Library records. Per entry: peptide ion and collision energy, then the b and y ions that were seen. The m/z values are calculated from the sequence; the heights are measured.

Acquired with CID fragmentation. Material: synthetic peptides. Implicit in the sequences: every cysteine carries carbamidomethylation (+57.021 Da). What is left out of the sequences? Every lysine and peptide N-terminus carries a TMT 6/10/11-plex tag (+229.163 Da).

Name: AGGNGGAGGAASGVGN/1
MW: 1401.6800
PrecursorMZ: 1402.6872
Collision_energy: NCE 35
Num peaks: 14
529.293 110 b4+
586.315 70 b5+
643.336 160 b6+
714.373 190 b7+
771.395 200 b8+
828.416 200 b9+
874.401 50 y12+
899.453 480 b10+
970.490 509 b11+
1057.522 470 b12+
1102.487 70 y15+
1114.544 350 b13+
1213.612 999 b14+
1270.634 380 b15+

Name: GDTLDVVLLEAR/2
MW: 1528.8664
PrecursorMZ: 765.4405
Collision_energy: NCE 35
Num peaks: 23
246.156 70 y2+
287.192 30 b1+
375.199 20 y3+
402.219 380 b2+
457.769 10 y8++
488.283 60 y4+
503.266 80 b3+
601.367 80 y5+
616.350 70 b4+
622.348 10 y11++
700.435 130 y6+
731.377 999 b5+
799.504 889 y7+
830.446 310 b6+
914.531 120 y8+
929.514 420 b7+
1027.615 120 y9+
1042.598 300 b8+
1128.662 529 y10+
1155.682 140 b9+
1243.689 60 y11+
1284.725 270 b10+
1355.762 100 b11+

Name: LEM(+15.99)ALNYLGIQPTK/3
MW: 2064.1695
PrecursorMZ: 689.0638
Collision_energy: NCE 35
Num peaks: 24
287.692 54 y3++
343.254 135 b1+
351.721 67 y4++
376.276 175 y1+
408.263 13 y5++
436.774 40 y6++
472.297 13 b2+
477.323 67 y2+
493.316 27 y7++
574.376 999 y3+
619.332 27 b3+
631.869 27 y9++
702.435 189 y4+
723.930 27 y11++
803.453 40 b5+
815.519 27 y5+
861.969 40 y13++
872.540 81 y6+
917.496 81 b6+
1080.560 67 b7+
1148.688 13 y8+
1193.644 67 b8+
1250.665 108 b9+
1363.749 40 b10+

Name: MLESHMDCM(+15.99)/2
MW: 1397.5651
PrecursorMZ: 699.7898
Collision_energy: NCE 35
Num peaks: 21
326.084 230 y2+
361.211 50 b1+
414.218 200 b5++
441.111 190 y3+
463.146 20 y7++
474.295 80 b2+
479.738 140 b6++
519.688 20 y8++
537.252 749 b7++
572.151 490 y4+
603.337 999 b3+
617.267 989 b8++
690.369 579 b4+
709.210 50 y5+
796.242 200 y6+
827.428 490 b5+
925.285 50 y7+
958.469 400 b6+
1038.369 40 y8+
1073.496 450 b7+
1233.526 20 b8+

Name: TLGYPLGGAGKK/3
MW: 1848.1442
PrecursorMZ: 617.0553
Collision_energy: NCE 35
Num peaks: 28
331.218 140 b1+
367.270 16 y2++
376.276 109 y1+
395.781 125 y3++
431.300 62 y4++
444.302 125 b2+
459.810 94 y5++
488.321 250 y6++
501.323 172 b3+
544.863 31 y7++
593.390 999 y8++
664.387 406 b4+
674.921 94 y9++
703.432 390 y10++
733.534 16 y2+
737.445 125 b11++
759.974 375 y11++
761.440 94 b5+
790.555 78 y3+
861.592 47 y4+
874.524 62 b6+
918.614 31 y5+
931.545 47 b7+
975.635 94 y6+
988.567 31 b8+
1059.604 47 b9+
1088.719 31 y7+
1185.772 94 y8+

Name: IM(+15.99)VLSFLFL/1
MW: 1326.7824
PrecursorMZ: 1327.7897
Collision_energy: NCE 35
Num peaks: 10
490.290 40 b2+
589.358 40 b3+
626.355 10 y5+
702.442 60 b4+
789.474 60 b5+
838.507 20 y7+
936.543 180 b6+
985.543 260 y8+
1049.627 440 b7+
1196.695 999 b8+

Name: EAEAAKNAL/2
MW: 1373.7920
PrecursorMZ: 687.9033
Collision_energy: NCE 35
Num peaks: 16
359.213 220 b1+
430.250 120 b2+
473.282 20 y7++
508.801 10 y8++
529.816 370 b6++
559.292 320 b3+
586.837 460 b7++
622.356 999 b8++
630.330 310 b4+
674.440 110 y4+
701.367 90 b5+
745.477 140 y5+
816.514 320 y6+
945.557 130 y7+
1016.594 280 y8+
1058.625 20 b6+

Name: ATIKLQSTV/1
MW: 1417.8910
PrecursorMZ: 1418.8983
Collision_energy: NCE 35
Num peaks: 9
515.339 100 b3+
872.597 959 b4+
904.567 300 y6+
985.681 819 b5+
1017.651 110 y7+
1113.740 999 b6+
1118.698 210 y8+
1200.772 430 b7+
1301.819 440 b8+

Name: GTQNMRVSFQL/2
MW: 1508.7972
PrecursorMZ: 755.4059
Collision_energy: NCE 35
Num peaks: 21
287.192 19 b1+
388.239 37 b2+
459.245 148 b6++
494.261 37 y4+
508.779 37 b7++
516.298 74 b3+
552.295 74 b8++
612.314 166 y10++
625.829 204 b9++
630.341 185 b4+
689.859 999 b10++
749.430 19 y6+
761.381 74 b5+
880.471 55 y7+
917.482 37 b6+
994.514 74 y8+
1016.551 19 b7+
1103.583 37 b8+
1122.572 37 y9+
1223.620 19 y10+
1250.651 55 b9+